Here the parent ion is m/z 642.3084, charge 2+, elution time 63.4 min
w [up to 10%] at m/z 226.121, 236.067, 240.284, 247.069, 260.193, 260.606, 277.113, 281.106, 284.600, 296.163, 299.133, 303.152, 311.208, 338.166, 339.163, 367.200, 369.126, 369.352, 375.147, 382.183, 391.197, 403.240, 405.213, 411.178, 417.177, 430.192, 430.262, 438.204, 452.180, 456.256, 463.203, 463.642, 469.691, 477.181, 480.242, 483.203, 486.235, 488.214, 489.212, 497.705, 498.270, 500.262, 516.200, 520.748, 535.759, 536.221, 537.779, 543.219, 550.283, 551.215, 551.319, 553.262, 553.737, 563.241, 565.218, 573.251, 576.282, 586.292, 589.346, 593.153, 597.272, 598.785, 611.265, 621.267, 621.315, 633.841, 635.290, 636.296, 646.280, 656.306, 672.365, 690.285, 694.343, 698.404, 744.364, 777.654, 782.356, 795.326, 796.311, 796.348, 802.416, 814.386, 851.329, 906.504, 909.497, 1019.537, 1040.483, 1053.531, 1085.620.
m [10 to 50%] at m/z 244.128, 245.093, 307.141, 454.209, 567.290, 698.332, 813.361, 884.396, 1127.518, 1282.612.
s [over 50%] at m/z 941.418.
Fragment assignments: 307.141 y2 +C[Carbamidomethyl]K; 454.209 y3 +F; 567.290 y4 +L; 698.332 y5 +M; 813.361 y6 +D; 884.396 y7 +A; 941.418 y8 +G; 1040.483 y9 +V; 520.748 y9 2+; 1127.518 y10 +S; 244.128 b3 +GVS
Candidate: GVSVGADMLFC[Carbamidomethyl]K
Confidence: almost certain, 99%
Elemental formula: C55H90N14O17S2; Error: -2.1 ppm; Explained intensity: 38%; Protein match: renin (LOC109070272, A0A8C2DGM7); Position in protein: 264-275; Order not shown by the fragments: G1-V2, C11-K12

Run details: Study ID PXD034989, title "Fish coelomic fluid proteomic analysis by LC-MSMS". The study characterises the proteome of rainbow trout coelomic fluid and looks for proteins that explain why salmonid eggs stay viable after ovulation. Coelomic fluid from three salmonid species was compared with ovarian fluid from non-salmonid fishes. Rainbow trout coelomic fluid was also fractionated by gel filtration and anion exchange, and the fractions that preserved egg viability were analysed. Digest: trypsin. The mass spectrometer was timsTOF Pro.